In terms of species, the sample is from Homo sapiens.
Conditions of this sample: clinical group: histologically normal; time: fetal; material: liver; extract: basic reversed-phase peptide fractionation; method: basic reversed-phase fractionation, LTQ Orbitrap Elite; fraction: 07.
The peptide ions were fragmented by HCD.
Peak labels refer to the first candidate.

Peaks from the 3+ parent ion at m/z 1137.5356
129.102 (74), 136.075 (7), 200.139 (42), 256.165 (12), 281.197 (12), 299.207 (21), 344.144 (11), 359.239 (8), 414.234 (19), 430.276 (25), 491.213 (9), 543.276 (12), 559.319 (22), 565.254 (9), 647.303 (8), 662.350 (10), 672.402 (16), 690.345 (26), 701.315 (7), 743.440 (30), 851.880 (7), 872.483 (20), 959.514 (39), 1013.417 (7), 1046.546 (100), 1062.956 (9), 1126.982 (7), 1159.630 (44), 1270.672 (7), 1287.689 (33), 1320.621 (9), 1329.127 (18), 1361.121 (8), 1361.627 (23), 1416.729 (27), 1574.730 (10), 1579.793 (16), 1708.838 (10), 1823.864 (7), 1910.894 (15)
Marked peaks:
y3 359.239
y4 430.276
y5 559.319
y6 672.402
y7 743.440
y8 872.483
y9 959.514
y10 1046.546
y11 1159.630
y12 1287.689
y13 1416.729
y14 1579.793
y15 1708.838
y16 1823.864
y17 1910.894
y24++ 1361.121
b2 200.139
b3 299.207
b4 414.234
b5 543.276
b6 690.345
b12++ 701.315
b15++ 851.880
y12-NH3 1270.672
y24-CH4SO++ 1329.127
b3-H2O 281.197
a6 662.350
internal VDE 344.144
internal VDEF 491.213
internal PLC[Carbamidomethyl]GH 565.254
imm Y 136.075
y24++ isotope 1361.627
Peptide: AKVDEFPLC[Carbamidomethyl]GHM[Oxidation]VSDEYEQLSSEALEAARI 0.99
PTMs: carbamidomethylation on C9 and oxidation on M12 | Elemental formula: C146H228N38O52S2 | Precursor error: +1.3 ppm | Explained intensity: 83% | Bonds covered: 21 of 29 | From protein: Large ribosomal subunit protein uL16 (RPL10, P27635) | Taxon: Homo sapiens | Residues the ladder does not order: A1-K2, P7-M12, A28-I30